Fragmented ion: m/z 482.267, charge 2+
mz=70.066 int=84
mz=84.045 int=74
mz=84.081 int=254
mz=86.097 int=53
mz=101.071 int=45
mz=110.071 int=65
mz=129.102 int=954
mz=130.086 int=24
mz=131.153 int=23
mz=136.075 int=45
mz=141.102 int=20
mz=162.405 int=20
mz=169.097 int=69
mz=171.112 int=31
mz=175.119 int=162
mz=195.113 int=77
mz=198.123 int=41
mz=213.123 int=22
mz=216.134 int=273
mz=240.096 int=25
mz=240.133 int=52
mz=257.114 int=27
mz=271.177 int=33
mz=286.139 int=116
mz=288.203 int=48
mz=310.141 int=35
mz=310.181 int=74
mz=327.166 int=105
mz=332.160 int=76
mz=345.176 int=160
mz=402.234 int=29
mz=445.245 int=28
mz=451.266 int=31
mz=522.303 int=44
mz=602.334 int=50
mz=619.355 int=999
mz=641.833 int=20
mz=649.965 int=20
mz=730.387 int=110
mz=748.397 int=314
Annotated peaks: 70.066 immonium P, 84.045 immonium E-H2O, 84.081 immonium K-NH3, 86.097 immonium L/I, 136.075 immonium Y, 141.102 internal-PA-CO, 169.097 internal-PA, 175.119 y(1), 198.123 b(2)-H2O, 216.134 b(2), 271.177 y(2)-NH3, 288.203 y(2), 310.181 y(5)²⁺, 327.166 b(3)-H2O, 332.160 internal-PAY, 345.176 b(3), 445.245 internal-PAYI, 451.266 y(3), 522.303 y(4), 602.334 y(5)-NH3, 619.355 y(5), 730.387 y(6)-H2O, 748.397 y(6)
Proposed sequence: SKEPAYIR
Confidence: 99%
Other contenders: none in contention
Mods: none
Formula: C43H70N12O13
Calculated mass: 962.5185 Da
Bond coverage: 6 of 7
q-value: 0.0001
Protein match: Unconventional myosin-Ic (Myo1c, Q63355)
Residues: 598-605
Protein's organism: Rattus norvegicus
Precursor neutral mass: 962.519 Da
Stretches of unproven order: S1-K2

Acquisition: The material is from Rattus norvegicus. The study asks how the nuclear transport receptor importin-7 (IPO7) promotes tension-induced osteogenesis during orthodontic tooth movement. Rat bone marrow mesenchymal stem cells (BMSCs) under cyclic tensile strain were lysed, IPO7 was immunoprecipitated with an IgG control, and the co-precipitated proteins were identified by LC-MS/MS. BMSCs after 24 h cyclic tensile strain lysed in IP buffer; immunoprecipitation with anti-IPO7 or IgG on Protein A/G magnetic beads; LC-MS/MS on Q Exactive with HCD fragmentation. The digestion used trypsin. The experiment used Q Exactive as its mass spectrometer. Where isotope peaks gave a fragment's charge, it was converted to its singly charged m/z.